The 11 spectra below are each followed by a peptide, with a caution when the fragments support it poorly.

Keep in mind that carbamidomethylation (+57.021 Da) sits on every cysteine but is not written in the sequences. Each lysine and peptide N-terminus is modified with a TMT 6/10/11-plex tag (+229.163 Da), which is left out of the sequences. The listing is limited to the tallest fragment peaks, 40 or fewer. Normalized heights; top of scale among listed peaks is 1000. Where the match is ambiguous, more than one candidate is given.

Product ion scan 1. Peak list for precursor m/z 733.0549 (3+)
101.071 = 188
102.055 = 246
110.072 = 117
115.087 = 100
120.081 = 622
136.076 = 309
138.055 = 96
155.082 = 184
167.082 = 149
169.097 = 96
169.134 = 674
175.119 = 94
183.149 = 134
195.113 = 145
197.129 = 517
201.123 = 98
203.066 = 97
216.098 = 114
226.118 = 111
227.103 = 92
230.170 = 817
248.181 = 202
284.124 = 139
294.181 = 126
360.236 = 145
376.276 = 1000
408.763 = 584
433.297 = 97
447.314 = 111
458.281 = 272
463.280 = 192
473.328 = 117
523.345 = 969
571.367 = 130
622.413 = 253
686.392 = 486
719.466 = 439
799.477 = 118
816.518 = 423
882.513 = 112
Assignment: LDLDLT(+79.97)ADSQPPVFK
Chance of being right: 70%
Other candidates: LDLDLTADS(+79.97)QPPVFK [30%]
The doubt is over which residue is modified.
Neutral mass: 2196.143 Da
Marked peaks for the leading candidate: y(1) +K = 376.276, y(2) +F = 523.345, y(3) +V = 622.413, y(4) +P = 719.466, y(4)++ = 360.236, y(5) +P = 816.518, y(5)++ = 408.763, b(2) +LD = 458.281, b(3) +L = 571.367, b(4) +D = 686.392, b(5) +L = 799.477, b(6)-H3PO4 = 882.513, internal PV-CO = 169.134, internal PP = 195.113, internal PV = 197.129, internal DS = 203.066, internal SQ = 216.098, internal QP = 226.118, internal PPV = 294.181, immonium Q = 101.071, immonium F = 120.081, intact tag = 230.170

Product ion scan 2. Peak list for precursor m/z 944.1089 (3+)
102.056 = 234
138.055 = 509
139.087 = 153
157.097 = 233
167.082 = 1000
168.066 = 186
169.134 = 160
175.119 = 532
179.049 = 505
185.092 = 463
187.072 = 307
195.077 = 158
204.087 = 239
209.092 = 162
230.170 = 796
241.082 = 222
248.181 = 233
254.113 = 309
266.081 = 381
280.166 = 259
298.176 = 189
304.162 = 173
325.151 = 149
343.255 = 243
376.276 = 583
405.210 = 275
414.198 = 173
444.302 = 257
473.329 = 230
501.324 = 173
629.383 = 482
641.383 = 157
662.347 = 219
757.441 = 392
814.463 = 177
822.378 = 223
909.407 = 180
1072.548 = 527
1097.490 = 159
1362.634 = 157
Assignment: unknown
Neutral mass: 2829.305 Da

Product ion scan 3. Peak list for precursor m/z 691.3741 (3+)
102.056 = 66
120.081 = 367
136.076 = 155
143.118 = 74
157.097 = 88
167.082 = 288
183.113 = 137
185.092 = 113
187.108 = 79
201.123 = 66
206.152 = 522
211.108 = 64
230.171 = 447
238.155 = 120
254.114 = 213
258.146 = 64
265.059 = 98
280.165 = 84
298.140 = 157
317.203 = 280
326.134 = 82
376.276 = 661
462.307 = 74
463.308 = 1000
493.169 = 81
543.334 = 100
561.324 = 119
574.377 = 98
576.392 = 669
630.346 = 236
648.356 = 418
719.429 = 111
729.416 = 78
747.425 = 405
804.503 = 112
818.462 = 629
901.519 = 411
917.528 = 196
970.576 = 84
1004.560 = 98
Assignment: SPFSVAVSPS(+79.97)LDLSK
Chance of being right: 60%
Other candidates: SPFSVAVS(+79.97)PSLDLSK [40%]
The doubt is over which residue is modified.
Neutral mass: 2071.100 Da
Marked peaks for the leading candidate: y(1) +K = 376.276, y(2) +S = 463.308, y(3) +L = 576.392, y(5) +LD = 804.503, b(1) +S = 317.203, b(3) +PF = 561.324, b(4) +S = 648.356, b(5) +V = 747.425, b(6) +A = 818.462, b(7) +V = 917.528, b(8) +S = 1004.560, y(7)-H3PO4 = 970.576, b(4)-H2O = 630.346, b(5)-H2O = 729.416, a(5) = 719.429, internal SP-CO = 157.097, internal SP-H2O = 167.082, internal LS-H2O = 183.113, internal SP = 185.092, internal SV = 187.108, internal LS = 201.123, internal SVA = 258.146, internal PS(+79.97) = 265.059, internal PS(+79.97)LD = 493.169, immonium F = 120.081, intact tag = 230.171

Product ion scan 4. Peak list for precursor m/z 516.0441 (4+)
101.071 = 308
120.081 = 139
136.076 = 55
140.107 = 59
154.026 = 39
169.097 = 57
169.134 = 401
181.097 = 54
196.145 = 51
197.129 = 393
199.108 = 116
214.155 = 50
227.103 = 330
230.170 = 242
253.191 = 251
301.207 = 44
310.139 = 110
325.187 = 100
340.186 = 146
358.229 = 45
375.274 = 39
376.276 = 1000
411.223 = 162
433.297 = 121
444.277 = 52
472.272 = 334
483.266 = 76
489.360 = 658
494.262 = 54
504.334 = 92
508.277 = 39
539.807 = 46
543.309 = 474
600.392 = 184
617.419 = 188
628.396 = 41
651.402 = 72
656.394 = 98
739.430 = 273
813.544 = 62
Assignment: AGNALT(+79.97)PELAPVQIK selected as M+1
Chance of being right: 99%
Other candidates: nothing close
Monoisotopic mass: 2059.1484 Da
Bond coverage: 9 of 14
Neutral mass: 2060.147 Da (M+1 peak)
Stretches of unproven order: T6-A10, P11-V12
Marked peaks: y(1) +K = 376.276, y(2) +I = 489.360, y(3) +Q = 617.419, y(5) +PV = 813.544, b(1) +A = 301.207, b(2) +G = 358.229, b(3) +N = 472.272, b(4) +A = 543.309, b(5) +L = 656.394, y(3)-NH3 = 600.392, b(6)-H3PO4 = 739.430, a(3) = 444.277, a(5) = 628.396, internal AP = 169.097, internal PV-CO = 169.134, internal PV = 197.129, internal PE-CO = 199.108, internal PE = 227.103, internal PVQ = 325.187, internal PEL = 340.186, internal PELA = 411.223, internal PELAP = 508.277, immonium Q = 101.071, intact tag = 230.170

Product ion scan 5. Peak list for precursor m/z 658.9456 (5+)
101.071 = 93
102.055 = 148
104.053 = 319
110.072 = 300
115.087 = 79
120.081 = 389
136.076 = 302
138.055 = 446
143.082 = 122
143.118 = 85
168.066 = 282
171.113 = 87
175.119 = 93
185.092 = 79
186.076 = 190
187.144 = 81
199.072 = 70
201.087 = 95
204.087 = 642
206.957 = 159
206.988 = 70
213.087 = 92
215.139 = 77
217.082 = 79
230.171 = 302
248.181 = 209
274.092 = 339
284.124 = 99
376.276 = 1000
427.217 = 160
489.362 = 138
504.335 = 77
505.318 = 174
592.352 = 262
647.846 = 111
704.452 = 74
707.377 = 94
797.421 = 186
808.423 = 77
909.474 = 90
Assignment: unidentified
Neutral mass: 3289.692 Da

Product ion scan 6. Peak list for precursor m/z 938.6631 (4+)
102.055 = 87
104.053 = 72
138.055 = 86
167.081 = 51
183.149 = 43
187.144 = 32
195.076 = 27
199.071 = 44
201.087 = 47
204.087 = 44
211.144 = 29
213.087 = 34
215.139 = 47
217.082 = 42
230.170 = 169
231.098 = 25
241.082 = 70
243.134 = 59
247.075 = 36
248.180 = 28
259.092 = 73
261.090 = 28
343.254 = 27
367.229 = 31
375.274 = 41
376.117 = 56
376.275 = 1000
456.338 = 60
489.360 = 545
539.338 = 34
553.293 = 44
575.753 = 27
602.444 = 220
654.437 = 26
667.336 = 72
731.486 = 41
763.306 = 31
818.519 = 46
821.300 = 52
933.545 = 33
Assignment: none found
Neutral mass: 3750.623 Da

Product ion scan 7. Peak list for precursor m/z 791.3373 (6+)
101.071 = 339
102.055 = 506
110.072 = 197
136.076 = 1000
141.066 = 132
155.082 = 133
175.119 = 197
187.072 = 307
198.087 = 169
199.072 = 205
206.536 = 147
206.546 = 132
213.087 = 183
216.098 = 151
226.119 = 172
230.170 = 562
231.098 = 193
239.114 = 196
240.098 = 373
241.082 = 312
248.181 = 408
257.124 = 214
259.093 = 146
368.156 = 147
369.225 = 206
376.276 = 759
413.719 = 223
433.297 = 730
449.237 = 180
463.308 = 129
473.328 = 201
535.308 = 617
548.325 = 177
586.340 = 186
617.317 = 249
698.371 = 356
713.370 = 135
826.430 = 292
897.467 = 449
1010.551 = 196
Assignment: no peptide assigned
Neutral mass: 4741.980 Da

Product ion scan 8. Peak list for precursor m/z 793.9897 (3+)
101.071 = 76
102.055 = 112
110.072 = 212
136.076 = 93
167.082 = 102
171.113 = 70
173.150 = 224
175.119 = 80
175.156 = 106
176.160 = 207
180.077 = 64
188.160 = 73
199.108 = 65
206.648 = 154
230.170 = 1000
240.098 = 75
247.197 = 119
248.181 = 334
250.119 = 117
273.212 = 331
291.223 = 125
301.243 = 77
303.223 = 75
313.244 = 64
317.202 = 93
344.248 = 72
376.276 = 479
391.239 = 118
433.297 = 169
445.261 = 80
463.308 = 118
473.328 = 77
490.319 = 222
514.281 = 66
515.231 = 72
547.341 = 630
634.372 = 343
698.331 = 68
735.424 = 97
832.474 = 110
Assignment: none found
Neutral mass: 2378.947 Da

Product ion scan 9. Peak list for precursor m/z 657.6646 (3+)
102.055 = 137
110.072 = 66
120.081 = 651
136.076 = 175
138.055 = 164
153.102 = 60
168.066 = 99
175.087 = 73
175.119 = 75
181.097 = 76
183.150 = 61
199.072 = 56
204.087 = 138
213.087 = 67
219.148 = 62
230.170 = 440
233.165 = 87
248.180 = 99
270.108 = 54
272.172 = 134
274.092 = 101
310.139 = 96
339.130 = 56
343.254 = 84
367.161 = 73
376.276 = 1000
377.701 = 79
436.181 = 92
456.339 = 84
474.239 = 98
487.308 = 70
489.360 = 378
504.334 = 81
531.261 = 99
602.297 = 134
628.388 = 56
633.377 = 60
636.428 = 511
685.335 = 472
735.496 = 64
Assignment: EDGAT(+79.97)PPDGSVFIK
Chance of being right: 95%
Other candidates: nothing close
Monoisotopic mass: 1969.9804 Da
Precursor mass error: -4.3 ppm
Bond coverage: 7 of 13
Neutral mass: 1969.972 Da
Stretches of unproven order: E1-D2, T5-S10
Marked peaks: y(1) +K = 376.276, y(2) +I = 489.360, y(3) +F = 636.428, y(4) +V = 735.496, b(2) +ED = 474.239, b(3) +G = 531.261, b(4) +A = 602.297, internal PD = 213.087, internal PDG = 270.108, internal PPD = 310.139, internal PPDG = 367.161, immonium E = 102.055, immonium F = 120.081, intact tag = 230.170

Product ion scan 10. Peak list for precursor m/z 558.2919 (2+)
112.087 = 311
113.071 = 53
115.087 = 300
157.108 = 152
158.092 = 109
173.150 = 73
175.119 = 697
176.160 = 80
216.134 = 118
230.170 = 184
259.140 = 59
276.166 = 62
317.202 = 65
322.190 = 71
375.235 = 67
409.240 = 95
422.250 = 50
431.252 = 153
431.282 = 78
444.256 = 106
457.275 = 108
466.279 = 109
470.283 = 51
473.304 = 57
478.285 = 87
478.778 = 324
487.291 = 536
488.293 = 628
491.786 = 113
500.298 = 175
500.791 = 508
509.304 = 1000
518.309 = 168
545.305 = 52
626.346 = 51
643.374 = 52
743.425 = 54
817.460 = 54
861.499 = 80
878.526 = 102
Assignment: SRTS(+79.97)VTR
Chance of being right: 95%
Other candidates: nothing close
Monoisotopic mass: 1114.5699 Da
Precursor mass error: -0.6 ppm
Bond coverage: 5 of 6
Neutral mass: 1114.569 Da
Stretches of unproven order: T3-S4
Marked peaks: y(1) +R = 175.119, y(2) +T = 276.166, y(3) +V = 375.235, b(1) +S = 317.202, b(2) +R = 473.304, y(1)-H2O = 157.108, y(1)-NH3 = 158.092, y(2)-NH3 = 259.140, y(4)-H3PO4 = 444.256, y(5)-H3PO4 = 545.305, b(4)-H3PO4 = 643.374, b(4)-H3PO4++ = 322.190, b(6)-H3PO4++ = 422.250, p-H3PO4++ = 509.304, immonium R-NH3 = 112.087, intact tag = 230.170

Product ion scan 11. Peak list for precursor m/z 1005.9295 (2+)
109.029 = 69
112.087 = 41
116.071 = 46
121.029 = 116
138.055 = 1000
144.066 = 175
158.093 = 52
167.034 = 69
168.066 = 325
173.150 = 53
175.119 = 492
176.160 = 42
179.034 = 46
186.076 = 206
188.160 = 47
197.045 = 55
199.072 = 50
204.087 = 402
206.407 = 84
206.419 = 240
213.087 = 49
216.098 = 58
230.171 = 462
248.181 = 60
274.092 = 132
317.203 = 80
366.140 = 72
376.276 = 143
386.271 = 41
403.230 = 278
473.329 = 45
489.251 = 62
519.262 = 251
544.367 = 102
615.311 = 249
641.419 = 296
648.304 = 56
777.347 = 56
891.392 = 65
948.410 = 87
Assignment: SSDEENGPPSS(+79.97)PDLDR
Chance of being right: 80%
Other candidates: SSDEENGPPS(+79.97)SPDLDR [15%]
The doubt is over which residue is modified.
Neutral mass: 2009.844 Da
Marked peaks for the leading candidate: y(1) +R = 175.119, y(3) +LD = 403.230, y(5) +PD = 615.311, b(1) +S = 317.203, b(3) +SD = 519.262, b(4) +E = 648.304, b(5) +E = 777.347, b(6) +N = 891.392, b(7) +G = 948.410, y(1)-NH3 = 158.093, immonium R-NH3 = 112.087, intact tag = 230.171

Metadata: Sample organism: Homo sapiens. Acquisition instrument: Q Exactive.